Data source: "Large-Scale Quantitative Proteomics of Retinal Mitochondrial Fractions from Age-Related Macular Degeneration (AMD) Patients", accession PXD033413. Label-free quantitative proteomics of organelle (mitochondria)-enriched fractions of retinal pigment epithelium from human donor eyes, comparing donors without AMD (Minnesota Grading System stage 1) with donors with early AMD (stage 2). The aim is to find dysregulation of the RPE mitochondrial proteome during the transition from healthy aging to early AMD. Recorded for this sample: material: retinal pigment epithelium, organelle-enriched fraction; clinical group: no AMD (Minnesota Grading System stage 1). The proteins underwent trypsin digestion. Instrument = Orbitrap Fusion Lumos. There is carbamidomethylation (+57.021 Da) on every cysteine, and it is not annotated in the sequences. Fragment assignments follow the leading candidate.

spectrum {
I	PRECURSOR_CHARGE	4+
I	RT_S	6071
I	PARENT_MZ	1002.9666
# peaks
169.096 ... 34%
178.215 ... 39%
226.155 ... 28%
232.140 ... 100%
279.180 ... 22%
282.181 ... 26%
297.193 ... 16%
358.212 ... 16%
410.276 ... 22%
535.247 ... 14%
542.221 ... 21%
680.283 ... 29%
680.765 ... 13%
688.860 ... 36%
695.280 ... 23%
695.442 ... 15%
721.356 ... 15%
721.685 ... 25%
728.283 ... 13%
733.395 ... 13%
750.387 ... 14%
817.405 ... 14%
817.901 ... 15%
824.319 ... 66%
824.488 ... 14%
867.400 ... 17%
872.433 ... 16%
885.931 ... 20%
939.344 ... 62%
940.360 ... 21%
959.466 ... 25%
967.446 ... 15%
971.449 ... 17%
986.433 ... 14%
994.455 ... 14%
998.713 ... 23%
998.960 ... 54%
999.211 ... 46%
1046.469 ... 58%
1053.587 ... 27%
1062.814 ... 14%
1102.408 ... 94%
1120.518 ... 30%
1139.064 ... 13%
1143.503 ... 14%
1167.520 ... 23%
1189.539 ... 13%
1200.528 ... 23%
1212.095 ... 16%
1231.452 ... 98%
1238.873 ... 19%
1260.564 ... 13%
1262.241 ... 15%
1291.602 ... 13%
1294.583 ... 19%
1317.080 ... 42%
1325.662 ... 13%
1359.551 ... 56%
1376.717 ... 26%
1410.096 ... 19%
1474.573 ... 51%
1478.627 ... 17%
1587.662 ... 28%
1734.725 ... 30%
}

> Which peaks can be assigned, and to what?
232.140 = y(2); 535.247 = y(5); 695.280 = y(6); 824.319 = y(7); 939.344 = y(8); 1102.408 = y(9); 1231.452 = y(10); 1359.551 = y(11); 680.283 = y(11)(2+); 1474.573 = y(12); 1587.662 = y(13); 1734.725 = y(14); 1046.469 = y(17)(2+); 1317.080 = y(21)(2+); 1410.096 = y(23)(2+); 1478.627 = y(24)(2+); 1200.528 = y(31)(3+); 226.155 = b(2); 297.193 = b(3); 410.276 = b(4); 695.442 = b(7); 824.488 = b(8); 1053.587 = b(11); 1376.717 = b(14); 688.860 = b(14)(2+); 817.405 = b(16)(2+); 885.931 = b(17)(2+); 959.466 = b(18)(2+); 721.356 = b(20)(3+); 1325.662 = b(24)(2+); 279.180 = b(3)-18; 998.713 = precursor-17(4+); 169.096 = PA internal; 282.181 = PAL internal; 358.212 = PFL internal; 542.221 = PCHF internal; 733.395 = PFLFLD internal; 721.685 = b(20)(3+) iso1; 817.901 = b(16)(2+) iso1; 998.960 = precursor-17(4+) iso1; 999.211 = precursor-17(4+) iso2

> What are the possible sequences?
KPALTAIEGTAHGEPCHFPFLFLDKEYDECTSDGR [secure]

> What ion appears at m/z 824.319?
The peak at m/z 824.319 is y(7): the last 7 residues (ECTSDGR), charge 1+.